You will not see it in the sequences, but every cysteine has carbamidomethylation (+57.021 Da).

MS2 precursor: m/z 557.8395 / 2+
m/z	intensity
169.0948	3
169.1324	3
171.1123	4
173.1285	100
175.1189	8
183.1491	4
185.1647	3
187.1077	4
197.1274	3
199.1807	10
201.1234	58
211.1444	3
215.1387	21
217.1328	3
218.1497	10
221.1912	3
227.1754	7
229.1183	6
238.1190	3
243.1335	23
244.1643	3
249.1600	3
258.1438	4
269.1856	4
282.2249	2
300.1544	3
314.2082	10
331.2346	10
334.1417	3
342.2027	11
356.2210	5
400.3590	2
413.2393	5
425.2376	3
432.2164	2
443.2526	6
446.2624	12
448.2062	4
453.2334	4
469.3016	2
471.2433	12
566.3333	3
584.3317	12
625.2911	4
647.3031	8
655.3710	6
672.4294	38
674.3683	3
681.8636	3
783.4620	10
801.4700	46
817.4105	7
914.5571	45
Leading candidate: SLLEILDIAK, almost certain, 99%
Mods: none | Calculated monoisotopic mass: 1113.6645 Da | Precursor mass error: -0.1 ppm | Explained intensity: 79% | Bond coverage: 6 of 9 | Source protein: NADP-dependent oxidoreductase domain-containing protein (aq_323, O66660) | Protein positions: 201-210 | Organism: Aquifex aeolicus | Observed mass: 1113.664 Da | Residues whose order the peaks leave open: S1-L2, A9-K10
Fragment matches: 218.1497: y2+ | 331.2346: y3+ | 446.2624: y4+ | 672.4294: y6+ | 801.4700: y7+ | 914.5571: y8+ | 201.1234: b2+ | 314.2082: b3+ | 443.2526: b4+ | 783.4620: y7-H2O+ | 425.2376: b4-H2O+ | 173.1285: a2+ | 199.1807: internal-LL-CO | 215.1387: internal-LE-CO | 227.1754: internal-LL | 229.1183: internal-LD | 243.1335: internal-LE | 300.1544: internal-DIA | 342.2027: internal-ILD | 356.2210: internal-LLE | 413.2393: internal-LDIA | 469.3016: internal-LLEI | 471.2433: internal-EILD

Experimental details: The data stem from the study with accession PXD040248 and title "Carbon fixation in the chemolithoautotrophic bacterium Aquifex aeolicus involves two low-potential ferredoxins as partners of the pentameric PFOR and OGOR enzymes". The sample under study is from Aquifex aeolicus. Conditions of this sample: strain: VF5; material: cells; medium: SME mineral medium with thiosulfate under H2/CO2; time: late exponential phase; extract: total protein extract (5% SDS), S-Trap digestion. Proteins were proteolysed with trypsin. Recorded with HCD fragmentation (instrument: Q Exactive).